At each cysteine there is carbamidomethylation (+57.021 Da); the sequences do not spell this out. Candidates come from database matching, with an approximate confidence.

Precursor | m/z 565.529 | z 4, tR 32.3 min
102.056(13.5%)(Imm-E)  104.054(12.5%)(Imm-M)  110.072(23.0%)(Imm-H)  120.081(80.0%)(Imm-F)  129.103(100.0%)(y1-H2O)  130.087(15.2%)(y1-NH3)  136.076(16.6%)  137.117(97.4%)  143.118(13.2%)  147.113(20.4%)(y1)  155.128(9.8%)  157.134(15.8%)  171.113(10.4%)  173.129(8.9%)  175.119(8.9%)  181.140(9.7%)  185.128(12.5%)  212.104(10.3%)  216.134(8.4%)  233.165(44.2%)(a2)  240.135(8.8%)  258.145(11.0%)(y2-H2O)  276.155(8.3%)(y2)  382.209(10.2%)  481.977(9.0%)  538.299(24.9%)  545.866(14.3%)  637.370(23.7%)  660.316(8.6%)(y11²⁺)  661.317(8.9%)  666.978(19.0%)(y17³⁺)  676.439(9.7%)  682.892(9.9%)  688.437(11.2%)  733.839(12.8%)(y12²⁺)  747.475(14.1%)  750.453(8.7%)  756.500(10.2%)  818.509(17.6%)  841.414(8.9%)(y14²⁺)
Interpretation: FIDTTSKFGHGRFQTMEEK
Conf.: 0.90
Modifications: none
Elemental formula: C100H151N27O31S
Theoretical neutral mass: 2258.0790 Da
Matched intensity: 48%
Protein match: Large ribosomal subunit protein uL3 (RPL3, P39023)
Residues: 367-385
Protein's organism: Homo sapiens
Neutral mass: 2258.087 Da

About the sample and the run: The sample was sourced from Homo sapiens. Digest: trypsin. Spectra were acquired by HCD fragmentation.